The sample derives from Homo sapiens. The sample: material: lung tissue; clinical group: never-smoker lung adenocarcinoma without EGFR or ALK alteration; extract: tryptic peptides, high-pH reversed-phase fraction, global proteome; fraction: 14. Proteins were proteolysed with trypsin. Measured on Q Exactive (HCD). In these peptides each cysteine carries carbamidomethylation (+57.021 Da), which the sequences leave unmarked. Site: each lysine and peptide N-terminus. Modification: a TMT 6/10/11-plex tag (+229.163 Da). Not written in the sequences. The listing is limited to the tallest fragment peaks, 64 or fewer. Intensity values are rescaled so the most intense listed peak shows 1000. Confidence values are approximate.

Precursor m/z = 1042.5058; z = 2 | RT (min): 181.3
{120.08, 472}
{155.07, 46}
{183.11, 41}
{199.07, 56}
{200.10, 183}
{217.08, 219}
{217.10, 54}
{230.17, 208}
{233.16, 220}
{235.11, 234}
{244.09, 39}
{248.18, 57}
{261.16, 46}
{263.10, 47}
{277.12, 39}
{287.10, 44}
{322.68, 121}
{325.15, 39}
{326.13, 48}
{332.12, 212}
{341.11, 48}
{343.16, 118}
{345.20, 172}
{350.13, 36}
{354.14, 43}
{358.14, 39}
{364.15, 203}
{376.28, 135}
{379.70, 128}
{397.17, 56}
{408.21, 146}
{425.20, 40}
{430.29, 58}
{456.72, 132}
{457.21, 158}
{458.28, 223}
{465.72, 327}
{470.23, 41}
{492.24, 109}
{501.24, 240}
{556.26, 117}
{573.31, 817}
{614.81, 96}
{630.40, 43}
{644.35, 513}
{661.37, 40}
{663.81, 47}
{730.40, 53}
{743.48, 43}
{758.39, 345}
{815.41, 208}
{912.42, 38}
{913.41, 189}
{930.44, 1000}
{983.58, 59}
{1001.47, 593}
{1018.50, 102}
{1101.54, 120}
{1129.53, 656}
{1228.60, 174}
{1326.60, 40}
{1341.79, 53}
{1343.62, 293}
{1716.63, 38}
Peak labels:
- b1, 345.20
- b2, 458.28
- b3, 573.31
- b4, 644.35
- b5, 758.39
- b6, 815.41
- b7, 930.44
- b8, 1001.47
- b9, 1129.53
- b10, 1228.60
- b11, 1343.62
- b7-NH3, 913.41
- a2, 430.29
- a5, 730.40
- a9, 1101.54
- int(SE-H2O), 199.07
- int(AQ), 200.10
- int(SE), 217.08
- int(FS-H2O), 217.10
- int(FI-CO), 233.16
- int(FS), 235.11
- int(GDA), 244.09
- int(FI), 261.16
- int(DF), 263.10
- int(EF), 277.12
- int(NGD), 287.10
- int(DFS-H2O), 332.12
- int(QVD), 343.16
- int(DFS), 350.13
- int(DANG), 358.14
- int(FSE), 364.15
- imm(F), 120.08
- intact tag, 230.17
Candidate: DLDANGDAQVDFSEFIV
Chance of being right: 0.99
Other contenders: none found
Modified residues: only the fixed ones
Formula: C89[13C]4H139N20[15N]O33
Monoisotopic mass: 2082.9949 Da
Precursor mass error: +1.0 ppm
Intensity explained: 75%
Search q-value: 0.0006
Source protein: Protein S100-P (S100P, P25815)
Taxon: Homo sapiens
Measured neutral mass: 2082.997 Da
Peptide ends: one end was not made by the enzyme
Order taken from the database: F12-V17